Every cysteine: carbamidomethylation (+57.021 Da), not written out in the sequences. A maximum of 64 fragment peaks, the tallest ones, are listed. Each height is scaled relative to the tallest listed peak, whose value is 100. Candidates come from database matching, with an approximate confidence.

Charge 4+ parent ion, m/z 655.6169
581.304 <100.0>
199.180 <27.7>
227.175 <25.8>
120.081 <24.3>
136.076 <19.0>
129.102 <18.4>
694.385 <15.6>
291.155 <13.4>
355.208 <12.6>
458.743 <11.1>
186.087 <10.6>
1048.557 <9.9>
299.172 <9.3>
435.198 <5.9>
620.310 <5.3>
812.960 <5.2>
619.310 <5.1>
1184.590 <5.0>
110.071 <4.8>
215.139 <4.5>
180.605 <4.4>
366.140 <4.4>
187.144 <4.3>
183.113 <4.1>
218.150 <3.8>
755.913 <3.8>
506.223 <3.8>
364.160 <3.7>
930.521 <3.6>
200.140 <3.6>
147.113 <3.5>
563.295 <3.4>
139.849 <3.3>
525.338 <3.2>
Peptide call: ILANLTNQQLVVKDDFLIPEHAK
Certainty: 90%
PTMs: none
Calculated mass: 2618.4432 Da
Precursor mass error: -1.8 ppm
Cleavages seen: 9 of 22
Order not fixed by the main ion series: A3-L5, T6-L10, V11-K13, D14-L17, P19-E20
Fragment assignments: 110.071 (imm H), 120.081 (imm F), 129.102 (y1-H2O+), 147.113 (y1+), 186.087 (int(AN)), 187.144 (int(LT-CO)), 199.180 (a2+), 200.140 (y2-H2O+), 215.139 (int(LT)), 218.150 (y2+), 227.175 (b2+), 291.155 (y5++), 299.172 (int(LAN)), 355.208 (y3+), 364.160 (int(PEH)), 435.198 (int(PEHA)), 506.223 (int(KDDF)), 525.338 (b5+), 563.295 (y5-H2O+), 581.304 (y5+), 694.385 (y6+), 755.913 (y13++), 1184.590 (y10+)

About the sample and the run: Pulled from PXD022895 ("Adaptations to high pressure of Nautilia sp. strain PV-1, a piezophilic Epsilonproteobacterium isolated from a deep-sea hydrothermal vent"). Sampled organism(s): Nautilia sp. PV-1. The study examines how hydrostatic pressure affects protein expression in a piezophilic, thermophilic, chemolithoautotrophic deep-sea vent bacterium. Cells were grown in a high-pressure continuous culture at high pressure (20 MPa) and low pressure, and in low-pressure batch culture, and compared by label-free spectral-counting proteomics with two biological and two technical replicates. Cells lysed in Laemmli buffer with sonication and urea, SDS-PAGE gel bands trypsin-digested, peptides desalted on a precolumn and separated on a 75 µm nano column; label-free spectral counting on Q Exactive HF with nanoelectrospray. Sample details: strain: PV-1; material: cells; genome: NZ_CP026530. Cleaved with trypsin. Which instrument? Q Exactive HF.